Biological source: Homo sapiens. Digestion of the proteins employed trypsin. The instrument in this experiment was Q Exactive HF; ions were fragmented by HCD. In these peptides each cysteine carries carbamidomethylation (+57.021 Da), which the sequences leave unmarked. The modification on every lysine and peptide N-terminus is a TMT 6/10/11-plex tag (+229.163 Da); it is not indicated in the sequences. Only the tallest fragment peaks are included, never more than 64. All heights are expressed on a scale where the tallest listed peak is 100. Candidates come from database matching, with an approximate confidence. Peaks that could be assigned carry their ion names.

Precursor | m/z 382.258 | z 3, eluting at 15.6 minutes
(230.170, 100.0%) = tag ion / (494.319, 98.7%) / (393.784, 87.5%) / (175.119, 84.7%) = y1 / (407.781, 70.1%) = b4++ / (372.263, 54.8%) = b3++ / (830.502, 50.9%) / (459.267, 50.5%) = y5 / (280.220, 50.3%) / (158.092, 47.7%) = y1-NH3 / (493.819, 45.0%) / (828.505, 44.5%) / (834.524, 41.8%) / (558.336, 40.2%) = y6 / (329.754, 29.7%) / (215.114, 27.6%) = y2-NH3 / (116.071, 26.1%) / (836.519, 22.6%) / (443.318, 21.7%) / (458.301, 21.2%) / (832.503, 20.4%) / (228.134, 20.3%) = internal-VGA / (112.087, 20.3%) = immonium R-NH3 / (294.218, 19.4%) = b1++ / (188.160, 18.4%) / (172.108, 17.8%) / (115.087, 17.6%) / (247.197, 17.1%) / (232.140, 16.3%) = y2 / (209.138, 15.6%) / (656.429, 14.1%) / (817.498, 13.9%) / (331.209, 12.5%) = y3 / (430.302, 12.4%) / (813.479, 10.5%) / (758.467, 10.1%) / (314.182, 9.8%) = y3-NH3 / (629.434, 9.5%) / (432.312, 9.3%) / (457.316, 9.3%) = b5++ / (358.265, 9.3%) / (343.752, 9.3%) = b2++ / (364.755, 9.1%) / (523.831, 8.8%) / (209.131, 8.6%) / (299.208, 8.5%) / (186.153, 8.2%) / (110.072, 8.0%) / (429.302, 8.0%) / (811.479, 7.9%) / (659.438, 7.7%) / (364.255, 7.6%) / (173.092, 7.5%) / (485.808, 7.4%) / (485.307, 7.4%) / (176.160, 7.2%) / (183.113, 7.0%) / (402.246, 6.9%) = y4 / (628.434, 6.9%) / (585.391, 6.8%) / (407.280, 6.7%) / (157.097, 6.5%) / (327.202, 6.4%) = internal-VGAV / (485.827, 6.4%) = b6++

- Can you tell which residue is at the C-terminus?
  Arginine, written R.

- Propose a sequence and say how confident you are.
  KVGAVGR
Chance of being right: 99%

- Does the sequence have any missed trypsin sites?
  The missed-cleavage count is 1, with no cut after K1.

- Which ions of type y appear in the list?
  y1, y2, y3, y4, y5 and y6.

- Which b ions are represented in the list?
  b1, b2, b3, b4, b5 and b6.

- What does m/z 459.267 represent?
  The ion at m/z 459.267 is y5, corresponding to the last 5 residues (GAVGR), charge 1+.